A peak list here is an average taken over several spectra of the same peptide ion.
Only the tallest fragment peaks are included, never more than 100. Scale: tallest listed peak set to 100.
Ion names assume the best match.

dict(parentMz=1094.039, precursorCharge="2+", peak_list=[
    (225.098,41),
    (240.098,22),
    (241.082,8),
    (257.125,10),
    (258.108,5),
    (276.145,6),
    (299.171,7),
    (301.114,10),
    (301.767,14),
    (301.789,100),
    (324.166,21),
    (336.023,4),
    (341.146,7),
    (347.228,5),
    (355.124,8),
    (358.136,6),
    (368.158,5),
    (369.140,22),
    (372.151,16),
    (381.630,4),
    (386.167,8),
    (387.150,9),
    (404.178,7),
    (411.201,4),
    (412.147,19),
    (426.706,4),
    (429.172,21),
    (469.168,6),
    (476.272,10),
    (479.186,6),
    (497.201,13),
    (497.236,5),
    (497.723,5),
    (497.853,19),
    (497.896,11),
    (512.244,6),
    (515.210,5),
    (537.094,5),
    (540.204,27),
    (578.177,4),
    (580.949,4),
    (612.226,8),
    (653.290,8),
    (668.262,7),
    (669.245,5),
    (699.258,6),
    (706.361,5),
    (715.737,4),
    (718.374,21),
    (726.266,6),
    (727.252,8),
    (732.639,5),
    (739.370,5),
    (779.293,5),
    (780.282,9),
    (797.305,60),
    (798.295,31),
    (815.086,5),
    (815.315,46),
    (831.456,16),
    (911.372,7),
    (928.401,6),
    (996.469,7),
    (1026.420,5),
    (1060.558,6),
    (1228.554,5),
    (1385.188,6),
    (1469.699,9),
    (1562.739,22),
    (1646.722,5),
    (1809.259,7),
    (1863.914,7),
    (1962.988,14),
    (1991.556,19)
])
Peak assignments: y(3) 347.228; y(4) 476.272; y(6) 718.374; y(7) 831.456; y(9) 1060.558; y(13) 1562.739; y(16) 1863.914; y(17) 1962.988; b(2) 225.098; b(3) 324.166; b(4) 411.201; b(5) 512.244; b(7) 739.370; b(9) 996.469; b(11) 1228.554; b(13) 1469.699; int NQE 372.151
Call: HSVSTLNQEMTQLNQETVK (prob. 99%)
PTMs: none | Theoretical neutral mass: 2186.0637 Da | Bonds covered: 13 of 18 | Protein match: Uncharacterized lipoprotein YajI (yajI, P46122) | Residues the ladder does not order: H1-S2, Q8-E9, N14-Q15, T17-K19

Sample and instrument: Sample origin: Escherichia coli. Fragmentation = HCD.